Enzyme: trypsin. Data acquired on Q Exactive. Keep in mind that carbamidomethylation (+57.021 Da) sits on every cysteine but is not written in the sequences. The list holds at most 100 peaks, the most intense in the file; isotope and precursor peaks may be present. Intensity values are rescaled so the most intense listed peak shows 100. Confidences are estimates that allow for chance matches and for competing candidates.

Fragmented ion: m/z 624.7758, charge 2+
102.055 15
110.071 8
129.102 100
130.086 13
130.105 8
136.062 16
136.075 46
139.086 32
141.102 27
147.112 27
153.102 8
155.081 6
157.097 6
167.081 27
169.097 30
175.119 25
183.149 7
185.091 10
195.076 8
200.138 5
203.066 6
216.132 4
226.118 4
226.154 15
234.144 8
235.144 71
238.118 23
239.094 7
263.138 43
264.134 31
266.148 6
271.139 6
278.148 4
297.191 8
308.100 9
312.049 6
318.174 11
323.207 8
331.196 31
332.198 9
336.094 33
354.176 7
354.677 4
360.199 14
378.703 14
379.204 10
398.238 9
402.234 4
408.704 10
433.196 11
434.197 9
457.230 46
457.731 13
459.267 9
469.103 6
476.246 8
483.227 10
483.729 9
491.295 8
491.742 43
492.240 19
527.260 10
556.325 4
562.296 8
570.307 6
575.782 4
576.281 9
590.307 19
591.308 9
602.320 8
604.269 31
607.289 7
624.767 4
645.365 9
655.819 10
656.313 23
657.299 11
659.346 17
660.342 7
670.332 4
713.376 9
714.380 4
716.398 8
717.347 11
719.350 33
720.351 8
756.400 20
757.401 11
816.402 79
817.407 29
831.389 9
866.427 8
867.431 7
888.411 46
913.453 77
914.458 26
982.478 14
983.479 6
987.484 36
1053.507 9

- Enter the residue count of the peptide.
  It contains 11 residues.

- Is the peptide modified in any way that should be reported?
  Yes, the peptide carries phosphorylation on S3.

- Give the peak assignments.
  {"175.119": "y1+", "360.199": "y3+", "459.267": "y4+", "590.307": "y5+", "719.350": "y6+", "816.402": "y7+", "408.704": "y7++", "913.453": "y8+", "457.230": "y8++", "169.097": "b2+", "336.094": "b3+", "982.478": "y9-H3PO4+", "491.742": "y9-H3PO4++", "1053.507": "y10-H3PO4+", "527.260": "y10-H3PO4++", "238.118": "b3-H3PO4+", "141.102": "a2+", "308.100": "a3+", "575.782": "p-H3PO4++", "102.055": "imm E", "457.731": "y8++ 13C", "492.240": "y9-H3PO4++ 13C", "591.308": "y5+ 13C", "720.351": "y6+ 13C", "817.407": "y7+ 13C", "914.458": "y8+ 13C", "983.479": "y9-H3PO4+ 13C"}

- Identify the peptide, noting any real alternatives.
  PAS(+79.97)PPEMVGQR
ID confidence: high, 99%

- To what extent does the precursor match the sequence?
  The error is +0.1 ppm relative to the theoretical m/z of 624.7758.

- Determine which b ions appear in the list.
  b2 and b3.